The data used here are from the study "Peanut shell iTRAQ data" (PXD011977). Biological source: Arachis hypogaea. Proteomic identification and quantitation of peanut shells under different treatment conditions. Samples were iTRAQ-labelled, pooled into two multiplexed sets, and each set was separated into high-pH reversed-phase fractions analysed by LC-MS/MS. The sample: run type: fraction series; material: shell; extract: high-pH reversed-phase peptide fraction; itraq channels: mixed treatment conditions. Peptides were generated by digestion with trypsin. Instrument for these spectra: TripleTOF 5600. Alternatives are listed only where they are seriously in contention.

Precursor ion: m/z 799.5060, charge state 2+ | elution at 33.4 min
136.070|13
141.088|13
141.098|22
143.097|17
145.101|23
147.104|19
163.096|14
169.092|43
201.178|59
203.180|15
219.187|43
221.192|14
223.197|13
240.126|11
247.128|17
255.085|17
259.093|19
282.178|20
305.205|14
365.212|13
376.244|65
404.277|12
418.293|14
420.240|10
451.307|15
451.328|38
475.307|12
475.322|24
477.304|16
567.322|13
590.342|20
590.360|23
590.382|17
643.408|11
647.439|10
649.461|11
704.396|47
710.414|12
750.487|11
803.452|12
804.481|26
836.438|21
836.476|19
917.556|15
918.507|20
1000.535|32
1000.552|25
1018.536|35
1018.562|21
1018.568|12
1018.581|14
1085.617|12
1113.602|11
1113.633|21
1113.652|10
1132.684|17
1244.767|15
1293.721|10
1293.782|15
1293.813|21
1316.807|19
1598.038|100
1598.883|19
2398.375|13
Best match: [iTRAQ8plex]-ATIMDLVVK[iTRAQ8plex]
Estimated probability: 0.90
Modifications: an iTRAQ 8-plex tag on the N-terminus and an iTRAQ 8-plex tag on K9 | Molecular formula: C58[13C]14H128N16[15N]2O19S | Calculated mass: 1596.9734 Da | Bond coverage: 5 of 8 | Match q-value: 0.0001
Interpreted peaks: 376.244 b1, 477.304 b2, 590.382 b3, 649.461 y3, 836.438 b5